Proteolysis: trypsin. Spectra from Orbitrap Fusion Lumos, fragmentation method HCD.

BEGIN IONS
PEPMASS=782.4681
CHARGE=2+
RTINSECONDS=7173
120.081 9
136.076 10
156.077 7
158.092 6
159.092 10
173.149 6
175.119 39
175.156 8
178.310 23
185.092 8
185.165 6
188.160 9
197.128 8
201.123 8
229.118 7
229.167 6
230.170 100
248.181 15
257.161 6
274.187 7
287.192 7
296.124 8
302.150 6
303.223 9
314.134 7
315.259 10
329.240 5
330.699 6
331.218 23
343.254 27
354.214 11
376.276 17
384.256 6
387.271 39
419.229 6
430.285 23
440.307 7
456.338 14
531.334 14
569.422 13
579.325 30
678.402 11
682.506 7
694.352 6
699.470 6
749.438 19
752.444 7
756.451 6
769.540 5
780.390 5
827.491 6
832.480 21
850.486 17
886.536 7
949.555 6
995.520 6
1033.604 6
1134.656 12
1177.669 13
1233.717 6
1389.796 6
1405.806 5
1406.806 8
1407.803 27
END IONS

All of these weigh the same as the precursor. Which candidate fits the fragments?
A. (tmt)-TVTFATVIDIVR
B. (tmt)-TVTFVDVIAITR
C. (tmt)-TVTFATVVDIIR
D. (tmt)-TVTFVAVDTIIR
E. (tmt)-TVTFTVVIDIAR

The peptide is (tmt)-TVTFATVIDIVR (A). Matched ions (b and y): 15 for A, 10 for B, 13 for C, 10 for D and 10 for E.

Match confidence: confident
Fragment annotation: imm F 120.081 | y1-NH3 158.092 | y1 175.119 | cleaved tag 230.170 | y2-NH3 257.161 | y2 274.187 | a1 303.223 | b1 331.218 | y3 387.271 | int(VTFA) 419.229 | b2 430.285 | b3 531.334 | b4 678.402 | b5 749.438 | b6-H2O 832.480 | b6 850.486 | y8 886.536 | b7 949.555 | y9 1033.604 | y10 1134.656 | b9 1177.669 | y11 1233.717